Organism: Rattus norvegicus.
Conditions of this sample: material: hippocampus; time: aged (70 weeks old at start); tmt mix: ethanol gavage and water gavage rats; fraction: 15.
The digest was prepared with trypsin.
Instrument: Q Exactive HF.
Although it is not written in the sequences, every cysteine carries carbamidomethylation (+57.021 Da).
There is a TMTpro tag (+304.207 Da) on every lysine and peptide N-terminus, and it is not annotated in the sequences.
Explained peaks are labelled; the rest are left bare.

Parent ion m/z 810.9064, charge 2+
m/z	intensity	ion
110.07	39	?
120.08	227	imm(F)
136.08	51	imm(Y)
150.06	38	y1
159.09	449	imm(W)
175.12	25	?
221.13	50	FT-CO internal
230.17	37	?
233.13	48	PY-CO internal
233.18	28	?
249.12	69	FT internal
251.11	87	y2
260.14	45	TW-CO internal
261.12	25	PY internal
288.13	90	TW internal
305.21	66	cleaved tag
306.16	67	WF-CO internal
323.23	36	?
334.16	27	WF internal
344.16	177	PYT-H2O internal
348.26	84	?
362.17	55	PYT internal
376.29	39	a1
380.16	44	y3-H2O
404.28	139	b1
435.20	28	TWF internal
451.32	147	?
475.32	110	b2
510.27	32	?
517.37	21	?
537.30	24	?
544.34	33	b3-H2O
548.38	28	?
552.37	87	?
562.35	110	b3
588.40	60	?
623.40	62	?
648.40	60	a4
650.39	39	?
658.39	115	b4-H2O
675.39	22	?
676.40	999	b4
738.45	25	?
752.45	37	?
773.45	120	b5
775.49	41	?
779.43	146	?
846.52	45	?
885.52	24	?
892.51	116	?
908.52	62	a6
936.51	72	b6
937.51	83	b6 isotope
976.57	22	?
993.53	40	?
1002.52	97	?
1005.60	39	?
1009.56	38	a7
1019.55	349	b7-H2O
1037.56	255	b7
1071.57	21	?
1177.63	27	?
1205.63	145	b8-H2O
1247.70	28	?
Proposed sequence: VASNPYTWFTM
ID confidence: 99%
Modified residues: only the fixed ones; Chemical formula: C70[13C]7H110N14[15N]2O20S; Theoretical neutral mass: 1619.7979 Da; Share of listed intensity explained: 75%; Precursor neutral mass: 1619.798 Da; Termini: one end was not made by the enzyme